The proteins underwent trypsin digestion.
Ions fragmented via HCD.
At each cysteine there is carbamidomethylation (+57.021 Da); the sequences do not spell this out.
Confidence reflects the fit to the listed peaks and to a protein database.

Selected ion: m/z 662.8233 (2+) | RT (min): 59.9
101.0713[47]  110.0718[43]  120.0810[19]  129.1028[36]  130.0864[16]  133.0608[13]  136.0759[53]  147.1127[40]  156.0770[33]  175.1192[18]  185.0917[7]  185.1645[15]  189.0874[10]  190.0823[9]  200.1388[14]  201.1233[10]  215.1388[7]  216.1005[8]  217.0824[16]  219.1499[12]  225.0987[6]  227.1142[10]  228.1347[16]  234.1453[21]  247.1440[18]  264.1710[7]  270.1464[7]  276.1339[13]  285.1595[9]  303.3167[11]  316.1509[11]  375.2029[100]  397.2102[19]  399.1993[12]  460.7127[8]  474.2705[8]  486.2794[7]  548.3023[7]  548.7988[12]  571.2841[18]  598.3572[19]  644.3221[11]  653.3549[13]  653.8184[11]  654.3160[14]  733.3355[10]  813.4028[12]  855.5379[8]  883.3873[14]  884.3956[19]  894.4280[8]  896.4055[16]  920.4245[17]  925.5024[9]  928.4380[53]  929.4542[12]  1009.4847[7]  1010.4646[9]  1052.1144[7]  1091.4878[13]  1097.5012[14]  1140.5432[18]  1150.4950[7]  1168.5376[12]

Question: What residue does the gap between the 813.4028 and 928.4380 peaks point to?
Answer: Between the peaks lies a gap of 115.0352, matching aspartate (D), for which the residue mass is 115.0269.

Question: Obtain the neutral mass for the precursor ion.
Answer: Result 1323.632 Da; calc: (m/z − 1.00728) × 2.

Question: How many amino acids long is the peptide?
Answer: It has 11 residues.

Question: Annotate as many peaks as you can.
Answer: y1 at 147.11 | y2 at 234.15 | y3 at 397.21 | y10 at 1168.54 | b5 at 571.28 | b7 at 813.40 | b8 at 928.44 | y1-H2O at 129.10 | y1-NH3 at 130.09 | prec-H2O²⁺ at 653.82 | prec-NH3²⁺ at 654.32 | Y immonium at 136.08

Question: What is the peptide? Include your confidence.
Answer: {"REGLDIEDYSK": "confident"}

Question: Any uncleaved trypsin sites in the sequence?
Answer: After R1; 1 in total.

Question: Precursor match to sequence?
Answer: Calculated m/z 662.8226 implies an error of +1.0 ppm.

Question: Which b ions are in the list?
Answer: b5, b7 and b8.

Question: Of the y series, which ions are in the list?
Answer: y1, y2, y3 and y10.